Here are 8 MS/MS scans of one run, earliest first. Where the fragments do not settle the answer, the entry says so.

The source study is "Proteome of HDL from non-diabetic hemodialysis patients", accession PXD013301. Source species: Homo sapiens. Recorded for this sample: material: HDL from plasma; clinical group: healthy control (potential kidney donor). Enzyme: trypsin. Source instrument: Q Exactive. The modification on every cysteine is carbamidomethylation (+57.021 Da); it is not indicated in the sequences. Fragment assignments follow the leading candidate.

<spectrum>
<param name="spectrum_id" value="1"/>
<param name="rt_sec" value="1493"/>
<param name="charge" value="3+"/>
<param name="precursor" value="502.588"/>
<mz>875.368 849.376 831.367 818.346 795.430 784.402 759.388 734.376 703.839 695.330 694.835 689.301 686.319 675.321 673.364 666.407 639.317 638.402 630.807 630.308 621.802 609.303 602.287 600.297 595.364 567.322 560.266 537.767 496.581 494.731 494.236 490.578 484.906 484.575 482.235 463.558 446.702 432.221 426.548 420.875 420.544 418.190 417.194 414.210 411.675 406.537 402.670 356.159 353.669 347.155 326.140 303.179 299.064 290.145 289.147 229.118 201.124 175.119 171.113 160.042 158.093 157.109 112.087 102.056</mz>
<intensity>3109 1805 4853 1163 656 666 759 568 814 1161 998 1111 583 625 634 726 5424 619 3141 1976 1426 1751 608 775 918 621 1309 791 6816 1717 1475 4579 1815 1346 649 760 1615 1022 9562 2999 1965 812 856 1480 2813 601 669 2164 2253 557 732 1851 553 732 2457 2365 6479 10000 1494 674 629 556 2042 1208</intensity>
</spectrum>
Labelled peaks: y1 175.119; y3 303.179; y4 432.221; y6 673.364; y11^2 639.317; y11^3 426.548; y12^2 703.839; b2 229.118; b5 595.364; b6 666.407; b7^2 417.194; b9^2 537.767; b10^2 602.287; b11^2 630.807; y1-H2O 157.109; y1-NH3 158.093; y4-H2O 414.210; y7-H2O^2 411.675; y11-H2O^2 630.308; y12-H2O^2 694.835; y12-NH3^2 695.330; b11-H2O^2 621.802; a2 201.124; a6 638.402; p-H2O^3 496.581; imm(E) 102.056; imm(R-NH3) 112.087
Candidate: VEPLRAELQEGAR + a potassium ion in place of a proton (+37.956 Da) (site open)
Confidence in the match: good

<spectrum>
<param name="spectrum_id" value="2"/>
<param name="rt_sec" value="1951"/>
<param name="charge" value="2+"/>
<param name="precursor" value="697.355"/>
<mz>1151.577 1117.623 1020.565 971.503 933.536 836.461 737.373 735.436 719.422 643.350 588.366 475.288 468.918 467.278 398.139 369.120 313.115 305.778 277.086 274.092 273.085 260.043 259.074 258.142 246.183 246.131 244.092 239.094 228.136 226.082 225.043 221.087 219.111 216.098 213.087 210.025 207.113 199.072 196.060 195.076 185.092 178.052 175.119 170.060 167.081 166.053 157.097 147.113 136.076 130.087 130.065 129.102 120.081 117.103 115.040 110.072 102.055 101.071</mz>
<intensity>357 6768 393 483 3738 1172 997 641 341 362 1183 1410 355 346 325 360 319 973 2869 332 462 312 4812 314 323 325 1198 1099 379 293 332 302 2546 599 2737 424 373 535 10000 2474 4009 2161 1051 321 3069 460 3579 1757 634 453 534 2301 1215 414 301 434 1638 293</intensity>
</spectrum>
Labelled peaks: y1 147.113; y2 246.183; y4 475.288; y5 588.366; y6 735.436; y8 933.536; y8^2 467.278; y9 1020.565; y10 1117.623; b2 277.086; y1-H2O 129.102; y1-NH3 130.087; b2-CH4SO 213.087; b2-H2O 259.074; a1 102.055; imm(Q) 101.071; imm(F) 120.081
Candidate: EM(+15.99)PSPTFLTQVK
Confidence in the match: firm
Stretches of unproven order: E1-M2, P5-T6, T9-Q10

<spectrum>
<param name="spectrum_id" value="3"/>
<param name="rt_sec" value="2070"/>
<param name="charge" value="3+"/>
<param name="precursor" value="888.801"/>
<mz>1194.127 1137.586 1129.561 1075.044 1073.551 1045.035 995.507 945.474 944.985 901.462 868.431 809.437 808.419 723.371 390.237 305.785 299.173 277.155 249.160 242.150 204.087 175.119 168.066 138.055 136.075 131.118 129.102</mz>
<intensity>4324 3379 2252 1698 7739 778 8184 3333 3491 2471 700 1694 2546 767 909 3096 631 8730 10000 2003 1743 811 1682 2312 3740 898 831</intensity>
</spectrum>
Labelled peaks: y1 175.119; y13^2 723.371; y15^2 808.419; y16^2 901.462; y17^2 944.985; y18^2 995.507; y19^2 1045.035; y20^2 1073.551; y21^2 1137.586; y22^2 1194.127; b2 277.155; b3 390.237; a2 249.160; internal-LQ 242.150; internal-LQG 299.173; imm(Y) 136.075
Candidate: YILQGVTSWGLGCARPNKPGVYAR via the M+1 peak
Confidence in the match: good
Stretches of unproven order: Y1-I2, G10-L11, G12-A23

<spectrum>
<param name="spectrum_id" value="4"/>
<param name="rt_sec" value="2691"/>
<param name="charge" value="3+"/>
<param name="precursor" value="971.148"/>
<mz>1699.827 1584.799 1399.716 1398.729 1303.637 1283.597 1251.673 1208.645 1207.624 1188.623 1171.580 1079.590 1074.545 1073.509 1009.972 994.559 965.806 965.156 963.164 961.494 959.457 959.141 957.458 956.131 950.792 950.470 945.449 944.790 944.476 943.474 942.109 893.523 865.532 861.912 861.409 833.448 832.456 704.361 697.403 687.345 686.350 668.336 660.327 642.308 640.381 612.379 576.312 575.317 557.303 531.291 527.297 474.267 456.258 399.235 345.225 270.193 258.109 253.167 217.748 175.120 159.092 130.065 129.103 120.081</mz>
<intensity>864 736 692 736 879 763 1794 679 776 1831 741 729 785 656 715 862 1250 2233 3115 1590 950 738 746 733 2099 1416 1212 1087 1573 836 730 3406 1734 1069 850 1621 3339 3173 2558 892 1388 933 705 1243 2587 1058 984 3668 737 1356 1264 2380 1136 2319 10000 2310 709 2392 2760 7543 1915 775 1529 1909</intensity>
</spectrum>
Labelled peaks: y1 175.120; y3 345.225; y4 474.267; y5 575.317; y6 704.361; y7 832.456; y8 961.494; y10 1188.623; y16^2 1009.972; b2 270.193; b3 399.235; b4 527.297; b5 640.381; b6 697.403; b8 893.523; b9 994.559; b11 1251.673; b12 1398.729; b13 1584.799; y4-H2O 456.258; y5-H2O 557.303; y6-H2O 686.350; y8-H2O 943.474; y8-NH3 944.476; y10-NH3 1171.580; b2-NH3 253.167; a8 865.532; p-H2O^3 965.156; internal-EQ 258.109; imm(F) 120.081; imm(W) 159.092
Candidate: LREQLGPVTQEFWDNLEKETEGLR + an aluminium ion in place of three protons (+23.958 Da) (site open)
Confidence in the match: good

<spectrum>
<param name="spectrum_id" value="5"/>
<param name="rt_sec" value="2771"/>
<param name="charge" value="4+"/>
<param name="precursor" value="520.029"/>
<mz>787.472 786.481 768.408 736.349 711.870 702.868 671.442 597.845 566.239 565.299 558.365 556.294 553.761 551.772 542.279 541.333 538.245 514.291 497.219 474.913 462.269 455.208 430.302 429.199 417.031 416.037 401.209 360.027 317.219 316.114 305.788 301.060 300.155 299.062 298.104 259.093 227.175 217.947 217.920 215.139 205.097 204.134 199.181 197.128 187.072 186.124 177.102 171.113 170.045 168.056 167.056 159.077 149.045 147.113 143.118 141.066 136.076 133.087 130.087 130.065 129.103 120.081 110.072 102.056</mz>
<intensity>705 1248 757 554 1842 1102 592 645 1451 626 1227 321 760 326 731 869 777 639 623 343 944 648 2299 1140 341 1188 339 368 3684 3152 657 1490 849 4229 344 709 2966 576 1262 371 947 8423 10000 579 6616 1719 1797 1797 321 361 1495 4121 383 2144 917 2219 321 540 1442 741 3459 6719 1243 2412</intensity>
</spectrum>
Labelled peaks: -
Candidate: unknown

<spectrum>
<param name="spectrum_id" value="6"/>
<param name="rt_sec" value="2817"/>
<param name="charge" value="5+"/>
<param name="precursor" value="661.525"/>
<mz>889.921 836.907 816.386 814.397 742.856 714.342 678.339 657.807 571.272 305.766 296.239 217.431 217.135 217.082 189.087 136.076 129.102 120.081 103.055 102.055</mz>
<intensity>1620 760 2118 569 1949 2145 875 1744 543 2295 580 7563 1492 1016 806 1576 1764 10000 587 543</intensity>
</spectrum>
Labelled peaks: y8^2 571.272; y10^2 678.339; y11^2 742.856; y12^2 816.386; y13^2 889.921; b11^2 657.807; b12^2 714.342; imm(E) 102.055; imm(F) 120.081; imm(Y) 136.076
Candidate: YDKNQDVHSINLPFFETLQEYFERNR via the M+1 peak
Confidence in the match: good
Stretches of unproven order: Y1-N11, T17-L18, Q19-R26

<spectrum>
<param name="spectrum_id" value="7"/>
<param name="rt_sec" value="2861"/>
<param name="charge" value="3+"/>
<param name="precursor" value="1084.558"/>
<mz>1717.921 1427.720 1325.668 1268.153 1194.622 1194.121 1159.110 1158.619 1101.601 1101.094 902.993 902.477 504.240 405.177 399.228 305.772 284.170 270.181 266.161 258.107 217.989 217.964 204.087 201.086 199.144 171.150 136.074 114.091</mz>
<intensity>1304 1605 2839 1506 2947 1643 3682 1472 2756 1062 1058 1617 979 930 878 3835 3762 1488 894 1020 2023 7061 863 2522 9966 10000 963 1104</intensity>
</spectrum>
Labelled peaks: y2 284.170; y16^2 902.477; y20^2 1101.094; y21^2 1158.619; y22^2 1194.121; b2 199.144; b3 270.181; b4 399.228; y2-H2O 266.161; a2 171.150; internal-AE 201.086; internal-AEG 258.107; internal-AEGF 405.177; imm(Y) 136.074; y20^2 13C 1101.601; y22^2 13C 1194.622
Candidate: VVAEGFDFAN(+0.98)GINISPDGKYVYIAELLAHK
Confidence in the match: tentative
Other candidates: VVAEGFDFANGIN(+0.98)ISPDGKYVYIAELLAHK - speculative
The doubt is over which residue is modified.

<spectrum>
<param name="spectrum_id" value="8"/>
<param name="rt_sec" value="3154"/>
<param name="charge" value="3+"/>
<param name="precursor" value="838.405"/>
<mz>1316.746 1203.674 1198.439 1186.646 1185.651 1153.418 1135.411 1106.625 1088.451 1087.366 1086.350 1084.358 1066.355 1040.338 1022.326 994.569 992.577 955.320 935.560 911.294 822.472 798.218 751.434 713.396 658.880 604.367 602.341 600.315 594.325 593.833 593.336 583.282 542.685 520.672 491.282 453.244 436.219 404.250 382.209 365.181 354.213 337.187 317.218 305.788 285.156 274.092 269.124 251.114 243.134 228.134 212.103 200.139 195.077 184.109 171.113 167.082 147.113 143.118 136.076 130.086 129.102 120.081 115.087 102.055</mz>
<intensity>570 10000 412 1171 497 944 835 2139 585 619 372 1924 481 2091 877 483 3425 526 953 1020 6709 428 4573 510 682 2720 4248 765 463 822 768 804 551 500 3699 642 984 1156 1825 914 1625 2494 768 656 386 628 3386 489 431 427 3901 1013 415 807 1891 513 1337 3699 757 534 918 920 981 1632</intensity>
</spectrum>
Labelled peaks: y1 147.113; y3 317.218; y4 404.250; y5 491.282; y6 604.367; y7 751.434; y8 822.472; y9 935.560; y10 992.577; y11 1106.625; y12 1203.674; y12^2 602.341; y13 1316.746; y13^2 658.880; b2 171.113; b9 955.320; b10 1084.358; y1-H2O 129.102; y1-NH3 130.086; y12-NH3 1186.646; y12-H2O^2 593.336; y12-NH3^2 593.833; b10-H2O 1066.355; a2 143.118; internal-PN-CO 184.109; internal-PN 212.103; internal-IE 243.134; internal-PNG 269.124; internal-NGL 285.156; internal-LPNG 382.209; internal-PNGLA 453.244; internal-PNGLAF 600.315; imm(E) 102.055; imm(F) 120.081
Candidate: GIETGSEDLEILPNGLAFISSGLK plus an iron(III) ion in place of three protons (+52.911 Da), site not determined
Confidence in the match: good